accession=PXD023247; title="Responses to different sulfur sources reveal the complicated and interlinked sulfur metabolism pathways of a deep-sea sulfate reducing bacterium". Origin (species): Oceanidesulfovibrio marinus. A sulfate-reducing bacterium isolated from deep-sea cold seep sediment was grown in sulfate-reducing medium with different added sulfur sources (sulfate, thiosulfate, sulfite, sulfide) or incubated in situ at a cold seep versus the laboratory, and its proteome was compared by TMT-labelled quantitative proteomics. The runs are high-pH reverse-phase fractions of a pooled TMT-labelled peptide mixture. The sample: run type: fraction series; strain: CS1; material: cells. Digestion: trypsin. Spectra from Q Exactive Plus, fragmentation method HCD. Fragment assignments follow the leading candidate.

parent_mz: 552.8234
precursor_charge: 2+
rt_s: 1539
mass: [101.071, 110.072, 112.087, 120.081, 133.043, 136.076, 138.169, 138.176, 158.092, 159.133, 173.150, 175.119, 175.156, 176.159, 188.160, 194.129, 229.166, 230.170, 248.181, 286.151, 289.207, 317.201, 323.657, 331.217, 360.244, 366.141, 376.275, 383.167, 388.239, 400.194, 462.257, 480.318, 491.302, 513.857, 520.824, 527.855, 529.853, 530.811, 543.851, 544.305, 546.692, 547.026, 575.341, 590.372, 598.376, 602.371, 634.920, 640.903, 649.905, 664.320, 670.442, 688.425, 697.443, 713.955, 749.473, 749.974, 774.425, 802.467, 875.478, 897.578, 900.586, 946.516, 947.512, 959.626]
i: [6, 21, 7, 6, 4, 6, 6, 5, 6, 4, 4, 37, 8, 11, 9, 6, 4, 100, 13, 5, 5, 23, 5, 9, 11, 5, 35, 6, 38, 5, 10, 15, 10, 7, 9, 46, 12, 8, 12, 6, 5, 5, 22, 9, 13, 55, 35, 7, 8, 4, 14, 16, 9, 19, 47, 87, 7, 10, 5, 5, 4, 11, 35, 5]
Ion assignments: 175.119 y1; 774.425 y6; 331.217 b1; 462.257 b2; 575.341 b3; 688.425 b4; 802.467 b5; 158.092 y1-NH3; 286.151 y2-NH3; 400.194 y3-NH3; 544.305 p-NH3^2+; 101.071 immonium Q; 112.087 immonium R-NH3; 230.170 intact tag
Peptide candidates:
- [TMT6plex]-TMLLNQR (confidence 90%)
Mods: a TMT 6/10/11-plex tag on the N-terminus
Share of listed intensity explained: 25%
Cleavages seen: 6 of 6
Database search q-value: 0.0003